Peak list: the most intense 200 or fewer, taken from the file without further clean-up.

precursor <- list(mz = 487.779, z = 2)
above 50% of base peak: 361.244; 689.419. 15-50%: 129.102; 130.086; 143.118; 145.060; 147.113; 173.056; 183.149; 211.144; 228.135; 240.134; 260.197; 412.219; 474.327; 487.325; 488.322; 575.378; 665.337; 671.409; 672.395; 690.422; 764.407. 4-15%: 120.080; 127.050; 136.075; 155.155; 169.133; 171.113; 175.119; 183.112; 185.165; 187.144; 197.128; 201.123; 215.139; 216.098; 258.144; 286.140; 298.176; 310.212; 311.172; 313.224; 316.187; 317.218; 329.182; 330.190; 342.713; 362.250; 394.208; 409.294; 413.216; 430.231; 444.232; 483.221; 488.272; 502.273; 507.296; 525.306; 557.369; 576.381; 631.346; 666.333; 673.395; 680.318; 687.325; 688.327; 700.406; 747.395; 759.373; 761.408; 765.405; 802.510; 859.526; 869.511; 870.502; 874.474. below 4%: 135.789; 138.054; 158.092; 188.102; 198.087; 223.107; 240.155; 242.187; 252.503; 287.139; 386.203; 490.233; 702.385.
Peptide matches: {"DGISKDVLK": "95%"}
Mods: none
Calculated mass: 973.5444 Da
Backbone bonds with an ion: 5 of 8
Ions assigned: y6 689.419 | y1 147.113 | y6-NH3 672.395 | y6 M+1 690.422 | y2 260.197 | y1-H2O 129.102 | y1-NH3 130.086 | b2 173.056 | y6-H2O 671.409 | a2 145.060 | int SKDV 430.231 | a3 258.144 | y6-NH3 M+1 673.395 | b3 286.140 | y7 802.510 | y8 859.526 | y2-H2O 242.187

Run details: Digest: trypsin. The peptide ions were fragmented by HCD; the mass spectrometer was Q Exactive HF.